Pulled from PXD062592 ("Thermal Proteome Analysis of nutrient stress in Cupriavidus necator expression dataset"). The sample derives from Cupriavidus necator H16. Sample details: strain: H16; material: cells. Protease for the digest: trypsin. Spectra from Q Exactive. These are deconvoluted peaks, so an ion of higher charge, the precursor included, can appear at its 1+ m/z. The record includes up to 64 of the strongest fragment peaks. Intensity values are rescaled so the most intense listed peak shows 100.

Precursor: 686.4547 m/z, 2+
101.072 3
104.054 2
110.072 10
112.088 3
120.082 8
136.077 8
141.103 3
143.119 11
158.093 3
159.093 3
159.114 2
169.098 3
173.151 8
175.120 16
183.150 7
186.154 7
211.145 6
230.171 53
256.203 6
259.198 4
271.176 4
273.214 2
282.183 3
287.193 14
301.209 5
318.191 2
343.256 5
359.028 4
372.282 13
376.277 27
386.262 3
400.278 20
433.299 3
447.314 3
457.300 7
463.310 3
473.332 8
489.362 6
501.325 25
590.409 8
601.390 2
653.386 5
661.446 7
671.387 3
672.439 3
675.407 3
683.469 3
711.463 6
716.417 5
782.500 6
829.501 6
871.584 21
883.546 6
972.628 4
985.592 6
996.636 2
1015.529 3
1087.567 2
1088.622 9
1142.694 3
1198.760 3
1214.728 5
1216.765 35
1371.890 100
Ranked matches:
1. (+229.16)-GLTPLATIK(+229.16) | 0.99
Precursor error: +3.3 ppm | Matched intensity: 41% | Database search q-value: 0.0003 | From protein: Acetyl-CoA acetyltransferase (phaA, P14611) | Protein's organism: Cupriavidus necator | Precursor neutral mass: 1370.895 Da | Peptide ends: one end was not made by the enzyme | Residues the ladder does not order: P4-L5
Interpreted peaks: intact tag = 230.17, a1 = 259.20, internal PLA = 282.18, b1 = 287.19, a2 = 372.28, y1 = 376.28, b2 = 400.28, a3 = 473.33, y2 = 489.36, b3 = 501.33, y3 = 590.41, y4 = 661.45, a5 = 683.47, b5 = 711.46, b6 = 782.50, y6 = 871.58, b7 = 883.55, y7 = 972.63, b8 = 996.64